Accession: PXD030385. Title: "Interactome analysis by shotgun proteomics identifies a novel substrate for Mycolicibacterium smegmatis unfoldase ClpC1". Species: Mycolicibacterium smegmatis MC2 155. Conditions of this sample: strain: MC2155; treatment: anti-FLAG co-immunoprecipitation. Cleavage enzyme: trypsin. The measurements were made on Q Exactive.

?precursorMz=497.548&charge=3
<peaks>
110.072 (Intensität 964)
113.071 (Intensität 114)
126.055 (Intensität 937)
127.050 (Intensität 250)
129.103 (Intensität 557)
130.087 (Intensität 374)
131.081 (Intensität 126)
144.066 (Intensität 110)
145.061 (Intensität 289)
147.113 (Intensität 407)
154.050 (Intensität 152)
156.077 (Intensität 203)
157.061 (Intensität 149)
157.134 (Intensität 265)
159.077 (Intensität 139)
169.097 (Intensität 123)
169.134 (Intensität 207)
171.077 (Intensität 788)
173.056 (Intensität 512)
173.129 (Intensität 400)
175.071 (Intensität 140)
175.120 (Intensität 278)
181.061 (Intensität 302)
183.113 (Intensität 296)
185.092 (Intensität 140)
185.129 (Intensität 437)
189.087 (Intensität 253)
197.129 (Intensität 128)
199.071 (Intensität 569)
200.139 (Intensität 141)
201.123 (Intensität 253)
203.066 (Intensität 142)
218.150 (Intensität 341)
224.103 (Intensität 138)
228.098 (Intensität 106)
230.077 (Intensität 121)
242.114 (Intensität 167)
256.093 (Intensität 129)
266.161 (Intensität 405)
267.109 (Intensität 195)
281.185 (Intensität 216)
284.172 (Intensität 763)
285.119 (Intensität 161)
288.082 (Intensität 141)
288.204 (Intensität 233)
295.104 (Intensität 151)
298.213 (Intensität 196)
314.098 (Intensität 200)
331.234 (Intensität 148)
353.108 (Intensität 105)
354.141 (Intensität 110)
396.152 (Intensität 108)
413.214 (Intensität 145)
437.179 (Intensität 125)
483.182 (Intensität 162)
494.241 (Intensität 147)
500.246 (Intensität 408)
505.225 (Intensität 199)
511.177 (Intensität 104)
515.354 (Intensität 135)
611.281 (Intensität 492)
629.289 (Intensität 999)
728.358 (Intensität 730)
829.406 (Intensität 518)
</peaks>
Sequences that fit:
  ESDGDGTTVESEHK	near certain
PTMs: none; Formula: C58H91N17O29; Measured neutral mass: 1489.622 Da
Fragment matches: imm(H) at 110.072, y1-H2O+ at 129.103, y1-NH3+ at 130.087, y1+ at 147.113, a2+ at 189.087, b2-H2O+ at 199.071, GDG internal at 230.077, y4-NH3++ at 242.114, y2-H2O+ at 266.161, y2+ at 284.172, DGD internal at 288.082, b3-H2O+ at 314.098, SEH internal at 354.141, y3+ at 413.214, ESEH internal at 483.182, y9++ at 494.241, y4+ at 500.246, y5-H2O+ at 611.281, y5+ at 629.289, y6+ at 728.358, y7+ at 829.406